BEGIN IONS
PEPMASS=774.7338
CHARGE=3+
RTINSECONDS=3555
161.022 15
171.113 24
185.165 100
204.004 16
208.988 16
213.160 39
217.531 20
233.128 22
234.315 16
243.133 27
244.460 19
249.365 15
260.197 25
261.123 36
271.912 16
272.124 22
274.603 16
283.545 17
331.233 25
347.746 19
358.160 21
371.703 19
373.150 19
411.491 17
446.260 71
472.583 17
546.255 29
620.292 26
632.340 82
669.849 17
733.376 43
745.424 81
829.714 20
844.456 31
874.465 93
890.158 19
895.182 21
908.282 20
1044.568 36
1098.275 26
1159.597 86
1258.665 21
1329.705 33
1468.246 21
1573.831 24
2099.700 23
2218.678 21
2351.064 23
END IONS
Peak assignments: 171.113 (int AV), 185.165 (a2), 213.160 (b2), 233.128 (int YP-CO), 243.133 (int IE), 260.197 (y2), 261.123 (int YP), 272.124 (int VDG), 331.233 (y3), 358.160 (int IED), 373.150 (int WDA), 446.260 (y4), 546.255 (int PYAVD), 632.340 (y5), 733.376 (b6), 745.424 (y6), 874.465 (y7), 1044.568 (y9), 1159.597 (y10), 1258.665 (y11), 1329.705 (y12)
Putative peptide: LVIEDYPYAVDGLEIWDAIK, 99%
Theoretical neutral mass: 2321.1831 Da
Explained intensity: 64%
Precursor neutral mass: 2321.180 Da

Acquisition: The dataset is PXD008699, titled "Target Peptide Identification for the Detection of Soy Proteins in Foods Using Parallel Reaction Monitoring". The sample material stems from Glycine max. Experimental condition: material: seed (soy ingredient); extract: Tris-HCl urea DTT PVPP buffer, tryptic digest. Digested with trypsin. The peptide ions were fragmented by HCD; the mass spectrometer was Q Exactive.